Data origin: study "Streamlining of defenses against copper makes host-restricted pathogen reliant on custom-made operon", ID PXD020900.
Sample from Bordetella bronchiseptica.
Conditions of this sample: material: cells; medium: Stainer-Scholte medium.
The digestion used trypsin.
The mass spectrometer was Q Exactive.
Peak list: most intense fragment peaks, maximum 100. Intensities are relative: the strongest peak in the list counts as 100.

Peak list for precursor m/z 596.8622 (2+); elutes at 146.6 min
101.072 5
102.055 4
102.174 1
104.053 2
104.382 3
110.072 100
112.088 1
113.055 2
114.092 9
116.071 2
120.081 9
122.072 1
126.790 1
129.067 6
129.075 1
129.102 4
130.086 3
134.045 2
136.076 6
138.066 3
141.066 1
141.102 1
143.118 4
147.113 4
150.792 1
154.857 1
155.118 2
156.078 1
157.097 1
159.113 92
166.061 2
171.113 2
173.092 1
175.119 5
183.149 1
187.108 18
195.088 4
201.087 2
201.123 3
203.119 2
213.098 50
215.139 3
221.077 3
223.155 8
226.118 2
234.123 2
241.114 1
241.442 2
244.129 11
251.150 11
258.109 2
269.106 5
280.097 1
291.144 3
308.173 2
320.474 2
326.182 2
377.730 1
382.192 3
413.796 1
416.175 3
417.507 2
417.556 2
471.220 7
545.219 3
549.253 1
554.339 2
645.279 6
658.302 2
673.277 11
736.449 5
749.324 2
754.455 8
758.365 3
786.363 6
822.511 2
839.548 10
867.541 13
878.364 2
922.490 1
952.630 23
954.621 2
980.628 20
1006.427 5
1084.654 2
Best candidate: RVQLGLSLLHG
Confidence: 90%
Explained intensity: 43% | Species: Bordetella bronchiseptica | Neutral mass: 1191.710 Da | Order taken from the database: R1-G5, L6-S7, H10-G11
Explained peaks: 110.072 = imm H | 213.098 = y2 | 952.630 = a9 | 980.628 = b9 | 867.541 = b8 | 839.548 = a8 | 754.455 = b7 | 101.072 = imm Q | 736.449 = b7-H2O | 195.088 = y2-H2O | 326.182 = y3 | 554.339 = b5 | 308.173 = y3-H2O | 377.730 = b7(2+) | 112.088 = imm R-NH3